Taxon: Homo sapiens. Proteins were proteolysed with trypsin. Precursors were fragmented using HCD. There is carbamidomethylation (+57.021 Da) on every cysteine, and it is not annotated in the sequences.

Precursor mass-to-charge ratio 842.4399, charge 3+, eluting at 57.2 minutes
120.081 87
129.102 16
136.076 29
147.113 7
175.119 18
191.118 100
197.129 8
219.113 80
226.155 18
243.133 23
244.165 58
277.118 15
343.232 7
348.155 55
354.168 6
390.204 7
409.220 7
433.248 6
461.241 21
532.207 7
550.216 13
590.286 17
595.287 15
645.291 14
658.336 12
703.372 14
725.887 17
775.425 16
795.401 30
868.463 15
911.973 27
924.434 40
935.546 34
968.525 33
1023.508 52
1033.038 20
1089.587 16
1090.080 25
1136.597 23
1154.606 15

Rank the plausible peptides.
AFELELSWVGELTN(deam)GRHEIVPK (99%)

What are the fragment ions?
imm(F) = 120.08, y1-H2O = 129.10, y1 = 147.11, a2 = 191.12, int VP = 197.13, b2 = 219.11, y2-H2O = 226.16, int EL = 243.13, y2 = 244.17, int FE = 277.12, y3 = 343.23, b3 = 348.16, int FEL = 390.20, a4 = 433.25, b4 = 461.24, b5 = 590.29, b6 = 703.37, y13++ = 725.89, y14++ = 775.43, y15++ = 868.46, y16++ = 911.97, y8 = 935.55, y17++ = 968.53, y18++ = 1033.04, y19++ = 1089.59, y19++ isotope = 1090.08